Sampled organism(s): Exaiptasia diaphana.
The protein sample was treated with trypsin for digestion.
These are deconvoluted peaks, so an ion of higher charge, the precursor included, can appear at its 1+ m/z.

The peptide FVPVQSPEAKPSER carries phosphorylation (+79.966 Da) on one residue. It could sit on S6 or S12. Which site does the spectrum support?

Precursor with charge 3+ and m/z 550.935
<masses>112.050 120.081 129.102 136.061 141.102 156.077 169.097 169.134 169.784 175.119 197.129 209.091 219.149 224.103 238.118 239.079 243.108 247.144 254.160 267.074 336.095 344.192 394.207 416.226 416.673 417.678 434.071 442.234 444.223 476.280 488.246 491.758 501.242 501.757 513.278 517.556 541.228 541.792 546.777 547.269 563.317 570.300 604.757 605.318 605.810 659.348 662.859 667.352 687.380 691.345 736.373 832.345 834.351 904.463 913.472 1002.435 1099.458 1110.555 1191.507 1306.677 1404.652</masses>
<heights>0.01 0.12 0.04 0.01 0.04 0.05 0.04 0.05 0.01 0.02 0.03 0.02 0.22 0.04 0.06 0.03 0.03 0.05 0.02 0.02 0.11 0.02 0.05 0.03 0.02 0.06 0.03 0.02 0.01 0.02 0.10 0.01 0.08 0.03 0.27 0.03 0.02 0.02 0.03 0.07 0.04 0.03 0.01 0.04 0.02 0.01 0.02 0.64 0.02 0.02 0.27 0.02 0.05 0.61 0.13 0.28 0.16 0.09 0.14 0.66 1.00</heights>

FVPVQS[Phospho]PEAKPSER, with S6 as the site. The signal assigned to y4 at 488.246, y6 at 687.380 and y8 at 913.472 is compatible with S6 and not with S12.

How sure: near certain
Assignments:
* 120.081 = imm(F)
* 169.134 = internal VP-28
* 175.119 = y1
* 197.129 = internal VP
* 219.149 = a2
* 247.144 = b2
* 488.246 = y4
* 605.318 = y11-98^2
* 687.380 = y6
* 913.472 = y8
* 1110.555 = y10-98
* 1191.507 = y10-17
* 1306.677 = y12-98
* 1404.652 = y12